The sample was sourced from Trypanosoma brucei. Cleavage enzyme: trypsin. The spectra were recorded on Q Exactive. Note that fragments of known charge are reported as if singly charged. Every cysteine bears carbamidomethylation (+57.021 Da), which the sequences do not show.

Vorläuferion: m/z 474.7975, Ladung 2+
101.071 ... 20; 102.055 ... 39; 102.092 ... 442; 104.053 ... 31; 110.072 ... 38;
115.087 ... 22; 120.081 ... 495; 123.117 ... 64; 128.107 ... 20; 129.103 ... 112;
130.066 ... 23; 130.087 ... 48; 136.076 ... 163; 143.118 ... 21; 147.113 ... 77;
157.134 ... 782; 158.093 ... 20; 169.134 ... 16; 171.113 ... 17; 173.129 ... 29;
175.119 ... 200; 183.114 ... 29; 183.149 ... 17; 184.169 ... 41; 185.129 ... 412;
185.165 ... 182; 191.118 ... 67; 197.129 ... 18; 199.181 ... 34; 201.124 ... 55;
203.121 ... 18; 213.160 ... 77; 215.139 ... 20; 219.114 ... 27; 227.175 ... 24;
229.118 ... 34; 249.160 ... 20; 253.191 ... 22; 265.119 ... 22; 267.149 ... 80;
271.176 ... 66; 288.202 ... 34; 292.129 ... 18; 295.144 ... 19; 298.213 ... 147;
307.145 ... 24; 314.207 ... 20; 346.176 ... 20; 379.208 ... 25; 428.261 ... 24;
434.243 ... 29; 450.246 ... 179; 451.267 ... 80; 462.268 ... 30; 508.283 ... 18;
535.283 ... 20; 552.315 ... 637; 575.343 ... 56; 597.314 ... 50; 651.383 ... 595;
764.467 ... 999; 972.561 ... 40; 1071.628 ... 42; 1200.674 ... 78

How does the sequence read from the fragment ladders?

Precursor record: m/z 474.7975 | charge 2+ | neutral mass 947.580 Da.

y fragments, read from the C-terminus, starting with one water and one proton (19.018):
y1 175.119: +156.101 = R
y2 288.202: +113.083 = L/I
y3 451.267: +163.065 = Y
y4 552.315: +101.048 = T
y5 651.383: +99.068 = V
y6 764.467: +113.084 = L/I
From the end of the y ladder to the whole peptide (MH+): 184.12 = a gap that fits A + L/I (order open)

b ladder as read from the N-terminus, with a proton (1.007) as the base:
b2 185.129: +184.122 = a gap that fits A + L/I (order open)
b3 298.213: +113.084 = L/I

So far the sequence reads [184.122 Da]LVTYLR, with masses in place of the unread parts. Leu and Ile weigh the same, so both are written L.

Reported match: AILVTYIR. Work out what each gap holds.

184.122 = AI (calculated 184.121)
Total: 947.580 Da calculated, 947.580 Da from the precursor.

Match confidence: confident
Annotation: 764.467: y6 | 157.134: a2 | 552.315: y4 | 651.383: y5 | 185.129: b2 | 175.119: y1 | 185.165: LV-CO internal | 136.076: imm Y | 298.213: b3 | 451.267: y3 | 213.160: LV internal | 271.176: y2-NH3 | 201.124: VT internal | 199.181: IL-CO internal | 288.202: y2 | 173.129: VT-CO internal | 434.243: y3-NH3 | 183.114: VT-H2O internal | 227.175: IL internal | 265.119: TY internal | 535.283: y4-NH3 | 158.093: y1-NH3 | 314.207: LVT internal